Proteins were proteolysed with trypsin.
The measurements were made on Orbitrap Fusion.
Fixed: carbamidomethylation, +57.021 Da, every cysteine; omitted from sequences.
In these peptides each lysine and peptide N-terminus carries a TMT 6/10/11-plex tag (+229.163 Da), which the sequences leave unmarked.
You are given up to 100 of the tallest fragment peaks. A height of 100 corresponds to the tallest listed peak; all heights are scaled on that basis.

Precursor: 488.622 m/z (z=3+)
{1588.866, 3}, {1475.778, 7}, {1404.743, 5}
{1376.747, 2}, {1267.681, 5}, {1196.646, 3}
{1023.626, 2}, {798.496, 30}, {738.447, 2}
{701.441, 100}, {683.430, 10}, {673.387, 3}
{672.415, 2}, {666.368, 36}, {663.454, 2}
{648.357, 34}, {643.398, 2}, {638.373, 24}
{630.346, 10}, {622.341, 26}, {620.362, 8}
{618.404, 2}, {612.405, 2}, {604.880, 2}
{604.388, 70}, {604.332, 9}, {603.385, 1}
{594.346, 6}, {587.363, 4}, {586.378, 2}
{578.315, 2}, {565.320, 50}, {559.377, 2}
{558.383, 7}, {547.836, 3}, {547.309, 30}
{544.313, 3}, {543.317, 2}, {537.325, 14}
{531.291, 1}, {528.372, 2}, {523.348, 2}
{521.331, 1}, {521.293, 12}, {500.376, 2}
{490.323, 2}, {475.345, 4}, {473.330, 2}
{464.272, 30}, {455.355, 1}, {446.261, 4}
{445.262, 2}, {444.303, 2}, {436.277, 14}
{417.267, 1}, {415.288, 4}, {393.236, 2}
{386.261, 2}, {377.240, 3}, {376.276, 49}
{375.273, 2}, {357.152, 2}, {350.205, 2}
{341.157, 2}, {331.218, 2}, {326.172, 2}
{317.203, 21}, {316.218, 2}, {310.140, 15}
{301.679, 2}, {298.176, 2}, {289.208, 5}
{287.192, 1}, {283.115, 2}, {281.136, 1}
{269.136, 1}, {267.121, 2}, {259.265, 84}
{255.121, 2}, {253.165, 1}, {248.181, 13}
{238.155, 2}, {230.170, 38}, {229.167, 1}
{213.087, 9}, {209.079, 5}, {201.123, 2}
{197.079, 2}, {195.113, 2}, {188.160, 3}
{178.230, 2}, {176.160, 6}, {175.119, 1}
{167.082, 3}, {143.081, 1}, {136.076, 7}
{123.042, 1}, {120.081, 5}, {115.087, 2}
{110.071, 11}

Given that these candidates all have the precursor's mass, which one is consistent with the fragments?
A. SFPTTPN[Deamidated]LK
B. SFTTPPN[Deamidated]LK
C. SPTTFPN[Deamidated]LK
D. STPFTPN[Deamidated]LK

It's B: SFTTPPN[Deamidated]LK.

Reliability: 95%
Explained peaks: 701.441 = y4, 604.388 = y3, 565.320 = b3, 376.276 = y1, 230.170 = cleaved tag, 666.368 = b4, 648.357 = b4-H2O, 464.272 = b2, 798.496 = y5, 547.309 = b3-H2O, 638.373 = a4, 317.203 = b1, 310.140 = int PPN[Deamidated], 436.277 = a2, 537.325 = a3, 683.430 = y4-H2O, 213.087 = int PN[Deamidated], 120.081 = imm F, 289.208 = a1, 587.363 = y3-NH3, 446.261 = b2-H2O, 326.172 = int PN[Deamidated]L, 586.378 = y3-H2O, 195.113 = int PP